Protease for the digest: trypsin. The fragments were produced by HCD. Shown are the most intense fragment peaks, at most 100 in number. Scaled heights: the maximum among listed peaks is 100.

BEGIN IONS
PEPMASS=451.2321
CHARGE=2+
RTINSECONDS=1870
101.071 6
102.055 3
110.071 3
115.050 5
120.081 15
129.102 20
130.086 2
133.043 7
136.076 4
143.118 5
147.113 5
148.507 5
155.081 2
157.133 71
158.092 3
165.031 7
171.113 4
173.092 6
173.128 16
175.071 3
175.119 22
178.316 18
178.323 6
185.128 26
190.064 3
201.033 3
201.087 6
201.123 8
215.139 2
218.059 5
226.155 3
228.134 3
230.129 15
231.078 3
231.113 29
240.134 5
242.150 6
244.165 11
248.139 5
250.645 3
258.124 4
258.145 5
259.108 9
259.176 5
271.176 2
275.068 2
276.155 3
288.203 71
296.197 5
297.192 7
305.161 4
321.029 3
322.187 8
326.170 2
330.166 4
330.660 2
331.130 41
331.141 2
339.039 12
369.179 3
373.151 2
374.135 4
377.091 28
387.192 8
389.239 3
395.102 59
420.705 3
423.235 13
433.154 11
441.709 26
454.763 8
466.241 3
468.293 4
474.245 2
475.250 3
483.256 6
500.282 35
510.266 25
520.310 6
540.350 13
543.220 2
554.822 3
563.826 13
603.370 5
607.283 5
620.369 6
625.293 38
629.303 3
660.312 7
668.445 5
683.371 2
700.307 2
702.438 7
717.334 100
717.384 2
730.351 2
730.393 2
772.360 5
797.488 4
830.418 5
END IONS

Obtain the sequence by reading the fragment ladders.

The precursor appears at m/z 451.2321 with charge 2+; its neutral mass is 900.450 Da.

The y series is read from the C-terminus and starts from water plus a proton (19.018):
y1 175.119: +156.101 = R
y2 288.203: +113.084 = L/I
y4 500.282: +212.079 = a gap that could be D + P
y5 660.312: +160.030 = C(+57.02)
y6 717.334: +57.022 = G
y7 830.418: +113.084 = L/I
Gap between the last y ion and the whole peptide (MH+): 71.04 = A

The b series goes from the N-terminus, and its starting value is a proton (1.007):
b2 185.128: +184.121 = a gap that could be A + L/I
b3 242.150: +57.022 = G

Combined: ALGC[Carbamidomethyl]<gap 212.079>LR. These steps give only the mass of each gap. Each L may be isoleucine.

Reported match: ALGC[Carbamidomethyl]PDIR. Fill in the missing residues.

Gap 212.079 -> PD (212.080)
Calculated mass 900.449 Da; observed 900.450 Da.

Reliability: 0.99
Peaks accounted for:
175.12 y(1)
288.20 y(2)
500.28 y(4)
250.65 y(4) 2+
660.31 y(5)
330.66 y(5) 2+
717.33 y(6)
830.42 y(7)
185.13 b(2)
242.15 b(3)
158.09 y(1)-NH3
271.18 y(2)-NH3
483.26 y(4)-NH3
700.31 y(6)-NH3
157.13 a(2)
326.17 internal-PDI
331.14 internal-LGC[Carbamidomethyl]
133.04 immonium C(cam)